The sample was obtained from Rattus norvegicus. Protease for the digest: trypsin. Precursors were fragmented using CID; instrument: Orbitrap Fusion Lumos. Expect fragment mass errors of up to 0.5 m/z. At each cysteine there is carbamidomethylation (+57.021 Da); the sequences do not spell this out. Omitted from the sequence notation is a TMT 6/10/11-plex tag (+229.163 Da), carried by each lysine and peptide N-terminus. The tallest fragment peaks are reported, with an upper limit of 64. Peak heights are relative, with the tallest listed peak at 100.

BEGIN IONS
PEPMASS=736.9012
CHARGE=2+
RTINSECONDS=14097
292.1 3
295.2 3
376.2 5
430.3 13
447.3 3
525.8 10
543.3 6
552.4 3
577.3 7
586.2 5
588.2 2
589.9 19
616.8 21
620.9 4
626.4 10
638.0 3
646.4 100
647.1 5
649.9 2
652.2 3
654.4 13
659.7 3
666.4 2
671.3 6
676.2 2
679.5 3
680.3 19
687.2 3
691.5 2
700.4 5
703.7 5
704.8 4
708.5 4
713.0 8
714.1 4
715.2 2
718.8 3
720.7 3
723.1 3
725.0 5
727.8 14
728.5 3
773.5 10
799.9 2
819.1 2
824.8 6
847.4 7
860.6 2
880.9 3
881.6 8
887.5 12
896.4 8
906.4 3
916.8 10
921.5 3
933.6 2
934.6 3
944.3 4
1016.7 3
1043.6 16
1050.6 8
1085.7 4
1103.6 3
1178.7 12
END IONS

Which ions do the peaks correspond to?
295.2  y2
586.2  y4
700.4  y5
847.4  y6
1043.6  y8
430.3  b2
626.4  b4
773.5  b5
887.5  b6
1050.6  b7
1178.7  b8
727.8  precursor-H2O²⁺

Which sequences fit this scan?
SIPVFNYQLY
Reliability: very high, 99%

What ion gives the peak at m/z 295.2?
The annotation at m/z 295.2 is y2, which stands for the last 2 residues (LY), charge 1+.